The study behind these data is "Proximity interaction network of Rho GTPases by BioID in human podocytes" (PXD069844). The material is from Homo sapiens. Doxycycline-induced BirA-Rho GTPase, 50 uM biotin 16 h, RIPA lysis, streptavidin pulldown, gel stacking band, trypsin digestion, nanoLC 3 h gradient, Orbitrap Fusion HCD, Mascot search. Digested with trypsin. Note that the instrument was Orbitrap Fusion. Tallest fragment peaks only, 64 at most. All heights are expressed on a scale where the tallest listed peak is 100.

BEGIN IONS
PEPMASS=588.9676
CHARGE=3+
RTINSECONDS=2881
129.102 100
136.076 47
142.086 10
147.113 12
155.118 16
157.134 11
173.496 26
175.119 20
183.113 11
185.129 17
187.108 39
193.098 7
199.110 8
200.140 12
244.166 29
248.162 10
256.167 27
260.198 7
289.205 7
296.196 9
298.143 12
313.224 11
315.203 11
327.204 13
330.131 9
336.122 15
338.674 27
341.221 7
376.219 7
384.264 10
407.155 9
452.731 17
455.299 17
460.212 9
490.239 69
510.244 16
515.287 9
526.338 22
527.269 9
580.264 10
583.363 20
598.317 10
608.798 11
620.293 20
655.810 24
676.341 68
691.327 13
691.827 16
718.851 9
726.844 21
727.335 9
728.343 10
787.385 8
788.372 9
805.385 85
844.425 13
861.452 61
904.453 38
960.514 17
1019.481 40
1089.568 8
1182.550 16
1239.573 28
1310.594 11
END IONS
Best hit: KALAAAGYDVEK[+58.0055]NNSR - leaning
Measured neutral mass: 1763.881 Da
Peaks accounted for: imm(Y) = 136.076, AL-CO internal = 157.134, y1 = 175.119, b2-NH3 = 183.113, AL internal = 185.129, b2 = 200.140, ALA internal = 256.167, b3-NH3 = 296.196, b3 = 313.224, ALAA internal = 327.204, GYD internal = 336.122, y5^2 = 338.674, b4 = 384.264, y7^2 = 452.731, b5 = 455.299, y4 = 490.239, y8^2 = 510.244, b6 = 526.338, b7 = 583.363, y10^2 = 620.293, y11^2 = 655.810, y5 = 676.341, y12^2 = 691.327, y12^2 13C = 691.827, y13^2 = 726.844, y6-H2O = 787.385, y6-NH3 = 788.372, y6 = 805.385, b9-NH3 = 844.425, b9 = 861.452, y7 = 904.453, b10 = 960.514, y8 = 1019.481, b11 = 1089.568, y9 = 1182.550, y10 = 1239.573, y11 = 1310.594